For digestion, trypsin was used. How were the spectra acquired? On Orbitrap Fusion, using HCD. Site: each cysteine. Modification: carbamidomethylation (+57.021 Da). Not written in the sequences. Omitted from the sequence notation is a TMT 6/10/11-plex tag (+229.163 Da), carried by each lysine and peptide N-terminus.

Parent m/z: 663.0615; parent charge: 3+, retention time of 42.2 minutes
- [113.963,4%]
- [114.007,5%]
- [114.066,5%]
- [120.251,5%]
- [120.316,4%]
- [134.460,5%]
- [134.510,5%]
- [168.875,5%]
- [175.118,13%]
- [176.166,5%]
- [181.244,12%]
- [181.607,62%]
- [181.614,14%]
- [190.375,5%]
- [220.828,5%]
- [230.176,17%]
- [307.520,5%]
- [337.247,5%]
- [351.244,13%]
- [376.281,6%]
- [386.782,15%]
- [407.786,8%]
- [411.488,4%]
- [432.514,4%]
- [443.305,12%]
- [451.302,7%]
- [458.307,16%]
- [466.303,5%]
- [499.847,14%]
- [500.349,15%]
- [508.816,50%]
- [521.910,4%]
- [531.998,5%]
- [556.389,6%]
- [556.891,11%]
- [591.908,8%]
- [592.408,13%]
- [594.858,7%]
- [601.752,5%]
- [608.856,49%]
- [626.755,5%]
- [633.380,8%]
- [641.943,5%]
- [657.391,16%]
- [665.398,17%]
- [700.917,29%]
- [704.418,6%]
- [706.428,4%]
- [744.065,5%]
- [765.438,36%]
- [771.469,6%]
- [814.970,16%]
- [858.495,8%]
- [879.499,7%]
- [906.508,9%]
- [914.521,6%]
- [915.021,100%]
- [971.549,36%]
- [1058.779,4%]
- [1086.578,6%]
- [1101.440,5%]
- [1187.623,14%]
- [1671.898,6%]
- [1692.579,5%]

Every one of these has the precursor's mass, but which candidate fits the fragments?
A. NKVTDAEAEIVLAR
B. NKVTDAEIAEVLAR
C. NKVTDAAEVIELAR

NKVTDAEIAEVLAR, choice B.

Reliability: very high
Assigned peaks:
175.118 y(1)
351.244 b(2)++
451.302 b(4)++
458.307 y(4)
508.816 b(5)++
608.856 b(7)++
657.391 p-NH3+++
665.398 b(8)++
700.917 b(9)++
765.438 b(10)++
771.469 y(7)
814.970 b(11)++
971.549 y(9)
1086.578 y(10)
1187.623 y(11)